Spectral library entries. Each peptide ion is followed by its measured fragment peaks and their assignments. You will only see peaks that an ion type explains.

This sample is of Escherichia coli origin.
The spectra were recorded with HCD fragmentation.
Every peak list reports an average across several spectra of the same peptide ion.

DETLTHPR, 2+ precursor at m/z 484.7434
70.066 <54> [immonium P] / 74.061 <17> [immonium T] / 84.045 <20> [immonium E-H2O] / 86.097 <72> [immonium L/I] / 102.055 <20> [immonium E] / 110.072 <52> [immonium H] / 175.119 <73> [y1] / 217.082 <72> [a2]
245.077 <71> [b2] / 272.172 <70> [y2] / 328.113 <26> [b3-H2O] / 346.124 <29> [b3] / 362.708 <19> [y6(2+)] / 409.228 <41> [y3] / 510.278 <100> [y4] / 623.360 <49> [y5]
724.410 <73> [y6]
Reliability: high, 99%

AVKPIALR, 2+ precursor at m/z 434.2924
112.087 <2> [immonium R-NH3] / 143.118 <20> [a2] / 157.108 <1> [y1-H2O] / 158.092 <5> [y1-NH3] / 171.113 <4> [b2] / 175.119 <31> [y1] / 183.149 <3> [int. PI-CO] / 211.144 <2> [int. PI]
228.171 <4> [int. VK] / 271.173 <1> [y2-NH3] / 282.181 <4> [b3-NH3] / 285.192 <7> [y5(2+)] / 288.203 <4> [y2] / 340.726 <5> [y6-NH3(2+)] / 342.214 <2> [y3-NH3] / 349.240 <12> [y6(2+)]
359.240 <4> [y3] / 395.265 <1> [int. PIAL] / 472.324 <5> [y4] / 552.351 <4> [y5-NH3] / 569.377 <100> [y5] / 697.472 <15> [y6]
Reliability: high, 99%

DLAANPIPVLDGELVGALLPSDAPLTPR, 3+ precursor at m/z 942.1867
197.129 <7> [int. PV] / 199.181 <12> [int. LL-CO] / 201.124 <11> [a2] / 212.104 <3> [int. NP] / 215.140 <3> [int. LT] / 227.176 <17> [int. LL] / 228.135 <9> [int. VGA] / 229.118 <13> [b2]
242.150 <7> [int. GAL] / 257.125 <4> [int. AAN] / 272.168 <8> [y2] / 282.182 <7> [int. APL] / 283.141 <3> [int. ANP] / 286.141 <4> [int. LDG] / 298.213 <14> [int. ALL] / 300.121 <3> [int. PSD]
300.155 <21> [b3] / 325.188 <6> [int. NPI] / 371.194 <8> [b4] / 425.239 <5> [int. PVLD] / 468.206 <4> [b5-NH3] / 477.257 <7> [y9(2+)] / 485.236 <9> [b5] / 581.329 <5> [y11-H2O(2+)]
582.293 <5> [b6] / 611.302 <8> [int. PVLDGE] / 654.397 <32> [y6] / 678.347 <8> [b7-NH3] / 695.373 <11> [b7] / 769.419 <5> [y7] / 856.454 <6> [y8] / 891.490 <5> [b9]
953.507 <100> [y9] / 1066.591 <16> [y10] / 1179.673 <8> [y11] / 1305.670 <6> [b13] / 1307.731 <11> [y13]
Reliability: high, 99%